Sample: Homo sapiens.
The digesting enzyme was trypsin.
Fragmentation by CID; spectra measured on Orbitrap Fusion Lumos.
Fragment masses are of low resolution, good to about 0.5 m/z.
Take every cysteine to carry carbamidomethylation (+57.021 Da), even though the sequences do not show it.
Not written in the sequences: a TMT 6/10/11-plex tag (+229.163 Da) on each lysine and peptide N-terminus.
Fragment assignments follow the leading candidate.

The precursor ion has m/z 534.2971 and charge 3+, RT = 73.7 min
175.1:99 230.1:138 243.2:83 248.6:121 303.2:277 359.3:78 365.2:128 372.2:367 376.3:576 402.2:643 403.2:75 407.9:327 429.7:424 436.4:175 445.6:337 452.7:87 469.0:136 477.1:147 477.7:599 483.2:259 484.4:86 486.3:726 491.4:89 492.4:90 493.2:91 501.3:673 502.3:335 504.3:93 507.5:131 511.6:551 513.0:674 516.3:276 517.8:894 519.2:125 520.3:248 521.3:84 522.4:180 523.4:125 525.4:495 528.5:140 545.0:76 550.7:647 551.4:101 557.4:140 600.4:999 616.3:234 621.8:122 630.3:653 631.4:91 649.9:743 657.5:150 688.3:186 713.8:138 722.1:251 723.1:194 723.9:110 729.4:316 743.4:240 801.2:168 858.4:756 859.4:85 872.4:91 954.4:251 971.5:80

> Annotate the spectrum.
ion	m/z
y1	175.1
y2	303.2
y6(2+)	372.2
y3	402.2
y3 M+1	403.2
b5(2+)	429.7
b6(2+)	486.3
y8(2+)	493.2
y4	501.3
precursor-H2O(3+)	528.5
b7(2+)	550.7
b8(2+)	600.4
b3	616.3
y5	630.3
y5 M+1	631.4
b9(2+)	649.9
b10(2+)	713.8
b4	729.4
y6	743.4
b5	858.4
b5 M+1	859.4
y7	872.4
b6	971.5

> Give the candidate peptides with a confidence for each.
1. QEEIEIEVVQR 99%

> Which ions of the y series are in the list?
y1, y2, y3, y4, y5, y6, y7 and y8.

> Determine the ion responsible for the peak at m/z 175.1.
Ion y1 is the peak at m/z 175.1: the last residue (R), charge 1+.